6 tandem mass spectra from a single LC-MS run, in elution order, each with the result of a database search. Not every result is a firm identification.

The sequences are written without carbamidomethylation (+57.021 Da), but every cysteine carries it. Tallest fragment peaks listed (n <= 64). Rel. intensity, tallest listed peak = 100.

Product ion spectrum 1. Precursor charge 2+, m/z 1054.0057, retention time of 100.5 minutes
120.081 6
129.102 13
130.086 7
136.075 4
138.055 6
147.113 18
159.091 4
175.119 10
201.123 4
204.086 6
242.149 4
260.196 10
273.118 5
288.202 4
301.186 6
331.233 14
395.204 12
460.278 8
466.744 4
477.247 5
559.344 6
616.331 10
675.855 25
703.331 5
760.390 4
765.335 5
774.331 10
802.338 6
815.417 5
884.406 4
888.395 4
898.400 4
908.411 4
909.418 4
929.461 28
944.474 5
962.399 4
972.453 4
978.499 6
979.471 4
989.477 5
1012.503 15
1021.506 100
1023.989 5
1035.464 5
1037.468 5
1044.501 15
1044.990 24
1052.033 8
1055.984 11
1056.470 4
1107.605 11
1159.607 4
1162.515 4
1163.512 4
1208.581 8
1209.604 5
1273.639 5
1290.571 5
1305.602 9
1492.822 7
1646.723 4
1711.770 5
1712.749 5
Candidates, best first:
#1 EM(+15.99)AEERAESLQQEVEALK at M+1 0.99
Matched intensity: 47% | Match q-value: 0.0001 | Neutral mass: 2105.997 Da (M+1 peak)
Ion assignments:
y1-H2O 129.10
y1-NH3 130.09
y1 147.11
y2 260.20
y3 331.23
y4 460.28
y5 559.34
b13-H2O 2+ 765.34
b13 2+ 774.33
y14 2+ 815.42
b15 2+ 888.40
b8 962.40
p-CH4SO 2+ 1021.51
p-H2O 2+ 1044.50
p-NH3 2+ 1044.99
b10 1162.52
b10 13C 1163.51
y11 1273.64
b11 1290.57
b14 1646.72
b15-CH4SO 1711.77

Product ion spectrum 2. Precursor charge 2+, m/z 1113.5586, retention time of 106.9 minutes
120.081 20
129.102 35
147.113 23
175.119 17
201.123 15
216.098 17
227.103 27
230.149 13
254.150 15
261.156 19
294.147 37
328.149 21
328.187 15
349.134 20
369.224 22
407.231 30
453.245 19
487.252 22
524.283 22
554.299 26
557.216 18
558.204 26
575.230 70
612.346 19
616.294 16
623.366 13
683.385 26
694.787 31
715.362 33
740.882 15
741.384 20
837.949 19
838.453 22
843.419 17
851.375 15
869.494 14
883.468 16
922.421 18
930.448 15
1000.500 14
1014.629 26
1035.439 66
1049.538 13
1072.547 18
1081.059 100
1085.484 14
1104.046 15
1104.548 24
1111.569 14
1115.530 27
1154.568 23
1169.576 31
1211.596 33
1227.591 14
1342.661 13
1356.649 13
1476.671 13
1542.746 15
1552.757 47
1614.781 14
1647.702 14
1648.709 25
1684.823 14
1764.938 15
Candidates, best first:
#1 KNGQLAASVETAGDSELFLM(+15.99)K at M+1 0.99
Matched intensity: 35% | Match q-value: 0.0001 | Neutral mass: 2225.103 Da (M+1 peak)
Ion assignments:
immonium F 120.08
y1-H2O 129.10
y1 147.11
y2-CH4SO 230.15
y2 294.15
y3 407.23
b5-NH3 524.28
y4 554.30
b6 612.35
b7 683.39
b15 2+ 715.36
b9 869.49
y7 883.47
p-CH4SO 2+ 1081.06
p-H2O 2+ 1104.05
p-NH3 2+ 1104.55
y11 1227.59
b14 1342.66
y12 1356.65
y14 1542.75
y16 1684.82

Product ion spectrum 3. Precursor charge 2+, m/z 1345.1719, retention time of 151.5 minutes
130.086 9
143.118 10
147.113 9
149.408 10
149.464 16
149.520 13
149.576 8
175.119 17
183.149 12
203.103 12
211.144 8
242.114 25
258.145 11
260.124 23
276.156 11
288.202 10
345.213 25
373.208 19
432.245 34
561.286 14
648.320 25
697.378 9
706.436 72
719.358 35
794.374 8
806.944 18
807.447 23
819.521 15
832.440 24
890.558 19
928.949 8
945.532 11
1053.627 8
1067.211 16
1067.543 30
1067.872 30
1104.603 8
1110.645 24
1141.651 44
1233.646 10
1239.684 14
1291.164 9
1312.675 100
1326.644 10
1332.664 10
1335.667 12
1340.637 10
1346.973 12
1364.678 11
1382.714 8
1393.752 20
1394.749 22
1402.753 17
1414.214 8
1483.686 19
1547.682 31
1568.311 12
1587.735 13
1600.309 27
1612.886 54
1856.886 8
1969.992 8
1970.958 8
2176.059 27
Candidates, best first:
#1 ARIPFYGSYTEM(+15.99)DPVIIASEGVEK at M+1 0.90
Matched intensity: 34% | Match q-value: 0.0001 | Neutral mass: 2688.329 Da (M+1 peak)
Ion assignments:
y1-NH3 130.09
y1 147.11
y2-H2O 258.15
y2 276.16
y4 432.25
y5 561.29
y6 648.32
y7 719.36
y8 832.44
b16 2+ 928.95
y9 945.53
y11 1141.65
p-CH4SO 2+ 1312.68
p-H2O 2+ 1335.67
b13-CH4SO 1483.69
b13 1547.68
b16 1856.89
b17 1969.99

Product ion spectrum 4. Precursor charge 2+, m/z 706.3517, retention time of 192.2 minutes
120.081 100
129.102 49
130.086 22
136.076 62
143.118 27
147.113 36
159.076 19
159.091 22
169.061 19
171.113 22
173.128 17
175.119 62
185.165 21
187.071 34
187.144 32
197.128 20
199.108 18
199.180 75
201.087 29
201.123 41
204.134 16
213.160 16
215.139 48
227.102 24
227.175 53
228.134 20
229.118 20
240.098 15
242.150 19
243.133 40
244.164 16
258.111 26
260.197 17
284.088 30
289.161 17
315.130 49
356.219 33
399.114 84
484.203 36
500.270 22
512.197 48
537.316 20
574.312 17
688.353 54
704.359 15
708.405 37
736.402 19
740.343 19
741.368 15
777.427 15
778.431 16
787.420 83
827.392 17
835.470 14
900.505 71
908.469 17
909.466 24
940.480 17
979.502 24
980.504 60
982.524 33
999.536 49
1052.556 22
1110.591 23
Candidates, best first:
#1 AN(-17.03)DDIIVNWVNR 0.70
#2 other 0.30
Neutral mass: 1410.689 Da
Ion assignments:
immonium W 159.09
b2 169.06
y1 175.12
b3 284.09
y2 289.16
b4 399.11
a5 484.20
b5 512.20
y4 574.31
y5 688.35
y6 787.42
y7 900.51

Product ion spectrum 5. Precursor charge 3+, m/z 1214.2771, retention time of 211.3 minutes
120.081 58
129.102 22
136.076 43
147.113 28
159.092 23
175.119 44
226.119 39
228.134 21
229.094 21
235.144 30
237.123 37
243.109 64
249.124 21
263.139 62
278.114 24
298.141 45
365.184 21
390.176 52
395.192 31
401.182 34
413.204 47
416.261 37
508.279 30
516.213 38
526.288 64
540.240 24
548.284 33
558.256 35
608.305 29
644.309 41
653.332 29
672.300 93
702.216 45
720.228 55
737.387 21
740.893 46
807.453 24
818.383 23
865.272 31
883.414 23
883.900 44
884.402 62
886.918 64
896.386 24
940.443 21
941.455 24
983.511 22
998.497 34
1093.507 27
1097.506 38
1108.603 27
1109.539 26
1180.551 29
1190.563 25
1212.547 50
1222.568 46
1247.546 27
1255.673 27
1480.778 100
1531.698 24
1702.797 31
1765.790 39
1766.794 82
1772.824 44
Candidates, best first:
#1 NQFPPAYGGISEVNQPAELM(+15.99)PQFSTIEYVIQR at M+1 0.80
#2 NQFPPAYGGISEVN(+0.98)QPAELM(+15.99)PQFSTIEYVIQR 0.10
#3 other 0.10
Either deamidation, or the instrument picked a heavier isotope.
Neutral mass: 3639.809 Da (M+1 peak)
Ion assignments, taking the likeliest candidate:
immonium F 120.08
immonium Y 136.08
y1 175.12
internal GGI 228.13
b2 243.11
internal YGG 278.11
internal PAE 298.14
b3 390.18
y3 416.26
internal PAELM(+15.99) 558.26
y12 2+ 740.89
b7 818.38
y9 1108.60
y10 1255.67
y12 1480.78

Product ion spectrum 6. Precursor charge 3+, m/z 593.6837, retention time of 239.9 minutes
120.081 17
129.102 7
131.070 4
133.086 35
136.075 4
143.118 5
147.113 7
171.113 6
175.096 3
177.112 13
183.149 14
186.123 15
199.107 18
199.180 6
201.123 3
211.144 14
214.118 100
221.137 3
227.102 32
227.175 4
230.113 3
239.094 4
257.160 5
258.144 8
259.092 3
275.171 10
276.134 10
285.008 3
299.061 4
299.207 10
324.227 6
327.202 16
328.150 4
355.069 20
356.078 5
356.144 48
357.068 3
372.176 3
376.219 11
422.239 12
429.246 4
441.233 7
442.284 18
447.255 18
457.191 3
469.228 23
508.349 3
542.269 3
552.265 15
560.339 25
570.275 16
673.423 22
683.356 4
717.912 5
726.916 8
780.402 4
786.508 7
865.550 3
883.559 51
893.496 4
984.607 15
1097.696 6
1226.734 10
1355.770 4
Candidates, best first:
#1 (+43.01)-GLLPEELTPLILATQK 0.85
#2 other 0.15
Precursor mass error: +5.8 ppm | Matched intensity: 76% | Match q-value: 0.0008 | Neutral mass: 1778.029 Da
Ion assignments:
y1-H2O 129.10
y1 147.11
internal TP-CO 171.11
internal LP-CO 183.15
a2 186.12
internal TP 199.11
internal LL-CO 199.18
internal LP 211.14
b2 214.12
internal PE 227.10
internal LL 227.18
internal TQ 230.11
y2-H2O 257.16
y2-NH3 258.14
internal EE 259.09
y2 275.17
a3 299.21
internal LLP 324.23
b3 327.20
internal PEE 356.14
internal EEL 372.18
y3 376.22
y4-H2O 429.25
internal ELTP 441.23
y8 2+ 442.28
y4 447.26
internal LPEE 469.23
internal PLILA 508.35
y5 560.34
internal PEELT 570.28
y6 673.42
y13-H2O 2+ 717.91
y13 2+ 726.92
y7 786.51
y8-H2O 865.55
y8 883.56
y9 984.61
y10 1097.70
y11 1226.73
y12 1355.77

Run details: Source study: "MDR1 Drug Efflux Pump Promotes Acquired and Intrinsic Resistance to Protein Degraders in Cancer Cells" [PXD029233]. Source species: Homo sapiens. The study asks how cancer cells acquire resistance to PROTAC protein degraders. Total proteomes of degrader-resistant cancer cell lines, such as MZ1-resistant SUM159 cells, were compared with parental cells to identify resistance mechanisms, which pointed to the drug efflux pump MDR1. Conditions of this sample: strain: SUM159; material: cancer cells; resistance: MZ1-resistant; extract: total proteome. Peptides were produced with trypsin as the protease. Ion dissociation was performed by HCD.